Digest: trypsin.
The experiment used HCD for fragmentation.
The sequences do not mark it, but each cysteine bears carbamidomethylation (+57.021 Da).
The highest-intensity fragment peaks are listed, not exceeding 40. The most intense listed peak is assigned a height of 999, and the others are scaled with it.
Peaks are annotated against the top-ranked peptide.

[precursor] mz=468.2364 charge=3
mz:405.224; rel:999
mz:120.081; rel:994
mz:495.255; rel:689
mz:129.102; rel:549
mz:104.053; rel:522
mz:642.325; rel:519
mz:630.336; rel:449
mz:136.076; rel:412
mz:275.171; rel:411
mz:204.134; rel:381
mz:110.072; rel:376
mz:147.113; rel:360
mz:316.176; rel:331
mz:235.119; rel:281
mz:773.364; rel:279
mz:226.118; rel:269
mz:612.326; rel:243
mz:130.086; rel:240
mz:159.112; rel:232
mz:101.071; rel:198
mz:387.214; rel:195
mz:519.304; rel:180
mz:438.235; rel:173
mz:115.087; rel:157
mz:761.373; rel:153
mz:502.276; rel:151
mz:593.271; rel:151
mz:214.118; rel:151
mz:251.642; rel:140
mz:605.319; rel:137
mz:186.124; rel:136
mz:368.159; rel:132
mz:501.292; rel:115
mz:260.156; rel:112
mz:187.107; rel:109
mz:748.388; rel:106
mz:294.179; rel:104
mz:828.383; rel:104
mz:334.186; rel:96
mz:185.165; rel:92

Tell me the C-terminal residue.
Lysine, symbol K.

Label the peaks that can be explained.
147.113 is y1, 204.134 is y2, 275.171 is y3, 438.235 is y4, 495.255 is y5, 642.325 is y6, 773.364 is y7, 235.119 is b2, 334.186 is b3, 405.224 is b4, 502.276 is b5, 251.642 is b5²⁺, 630.336 is b6, 761.373 is b7, 129.102 is y1-H2O, 130.086 is y1-NH3, 186.124 is y2-H2O, 187.107 is y2-NH3, 316.176 is b3-H2O, 387.214 is b4-H2O, 612.326 is b6-H2O, 226.118 is int. PQ, 368.159 is int. FGY, 101.071 is imm(Q), 104.053 is imm(M), 110.072 is imm(H), 120.081 is imm(F), 136.076 is imm(Y)

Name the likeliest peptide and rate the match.
HPVAPQMFGYAGK
Confidence: 99%

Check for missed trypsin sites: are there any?
Missed cleavages: none.

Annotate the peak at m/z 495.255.
The peak at m/z 495.255 belongs to y5, i.e. the last 5 residues (GYAGK), charge 1+.

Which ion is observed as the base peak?
m/z 405.224 is assigned as b4, that is, the first 4 residues (HPVA), charge 1+.

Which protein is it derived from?
Sterol carrier protein 2 (SCP2, P22307), residues 156 to 168.